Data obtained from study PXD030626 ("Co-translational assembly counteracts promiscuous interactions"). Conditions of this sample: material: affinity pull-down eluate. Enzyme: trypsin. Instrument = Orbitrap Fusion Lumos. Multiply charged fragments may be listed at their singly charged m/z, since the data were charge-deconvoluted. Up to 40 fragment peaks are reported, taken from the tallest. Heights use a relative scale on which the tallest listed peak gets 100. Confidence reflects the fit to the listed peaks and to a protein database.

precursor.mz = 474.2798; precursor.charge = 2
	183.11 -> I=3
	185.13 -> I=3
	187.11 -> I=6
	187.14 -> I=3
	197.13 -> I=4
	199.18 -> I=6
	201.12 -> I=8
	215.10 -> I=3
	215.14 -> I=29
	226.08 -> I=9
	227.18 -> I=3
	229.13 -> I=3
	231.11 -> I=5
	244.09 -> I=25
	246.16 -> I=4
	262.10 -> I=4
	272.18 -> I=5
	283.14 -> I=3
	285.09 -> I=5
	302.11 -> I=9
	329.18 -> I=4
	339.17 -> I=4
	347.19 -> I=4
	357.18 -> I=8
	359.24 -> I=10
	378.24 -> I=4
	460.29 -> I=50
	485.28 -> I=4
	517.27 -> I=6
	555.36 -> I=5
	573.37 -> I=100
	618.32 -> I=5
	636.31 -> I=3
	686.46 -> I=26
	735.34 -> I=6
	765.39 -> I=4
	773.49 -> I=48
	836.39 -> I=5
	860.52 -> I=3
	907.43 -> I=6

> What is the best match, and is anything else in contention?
{"SSSILTLAR": "99%"}

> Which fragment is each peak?
* 573.37 = y5
* 460.29 = y4
* 773.49 = y7
* 215.14 = int. LT
* 686.46 = y6
* 244.09 = b3-H2O
* 359.24 = y3
* 201.12 = int. SI
* 357.18 = b4-H2O
* 199.18 = int. IL-CO
* 555.36 = y5-H2O
* 246.16 = y2
* 262.10 = b3
* 197.13 = int. LT-H2O
* 378.24 = y7-H2O^2
* 187.14 = int. LT-CO
* 183.11 = int. SI-H2O
* 229.13 = y2-NH3
* 185.13 = int. LA
* 227.18 = int. IL
* 860.52 = y8